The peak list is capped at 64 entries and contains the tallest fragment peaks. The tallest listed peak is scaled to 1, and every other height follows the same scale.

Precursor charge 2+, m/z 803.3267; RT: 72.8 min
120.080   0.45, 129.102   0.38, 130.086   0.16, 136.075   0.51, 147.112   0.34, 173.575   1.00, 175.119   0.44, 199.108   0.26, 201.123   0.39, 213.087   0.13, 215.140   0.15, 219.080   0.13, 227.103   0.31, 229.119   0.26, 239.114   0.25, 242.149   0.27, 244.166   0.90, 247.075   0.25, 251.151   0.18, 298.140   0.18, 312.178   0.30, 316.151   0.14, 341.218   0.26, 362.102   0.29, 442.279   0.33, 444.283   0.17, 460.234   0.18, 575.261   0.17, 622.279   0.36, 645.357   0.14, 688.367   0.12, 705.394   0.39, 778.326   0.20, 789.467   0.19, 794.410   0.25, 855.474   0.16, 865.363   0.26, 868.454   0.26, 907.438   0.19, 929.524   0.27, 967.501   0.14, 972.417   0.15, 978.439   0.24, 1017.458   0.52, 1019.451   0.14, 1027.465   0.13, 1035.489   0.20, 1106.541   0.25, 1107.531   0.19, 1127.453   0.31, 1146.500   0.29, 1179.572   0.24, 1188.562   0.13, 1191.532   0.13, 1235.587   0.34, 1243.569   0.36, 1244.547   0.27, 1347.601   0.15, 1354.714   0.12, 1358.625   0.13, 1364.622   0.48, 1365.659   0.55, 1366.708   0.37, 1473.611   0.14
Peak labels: 175.119 [y1+] | 312.178 [y2+] | 778.326 [y6+] | 865.363 [y7+] | 978.439 [y8+] | 1127.453 [y9+] | 229.119 [b2+] | 316.151 [b3+] | 1473.611 [y12-NH3+] | 298.140 [b3-H2O+] | 201.123 [a2+] | 136.075 [immonium Y]
Rank 1: DLSYC[Methylthio]LSGMYDHR
Match probability: 0.98
Formula: C67H100N18O22S3 | Mass error: -2.1 ppm | Explained intensity: 19% | Bonds covered: 8 of 12 | Source protein: Heterogeneous nuclear ribonucleoprotein F (Hnrnpf, Q9Z2X1) | Residues whose order the peaks leave open: D1-L2, G8-D11
Likely also present: MDDPEC[Methylthio]YFNSLPK, 2+, precursor 802.82. Ions: 147.112 [y1+] | 244.166 [y2+] | 247.075 [b2+] | 362.102 [b3+] | 444.283 [y4+] | 705.394 [y6+] | 868.454 [y7+] | 1017.458 [y8+] | 1146.500 [y9+]

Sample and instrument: Material from Mus musculus was analysed. For digestion, trypsin was used. Acquisition details: instrument Orbitrap Fusion ETD, fragmentation HCD.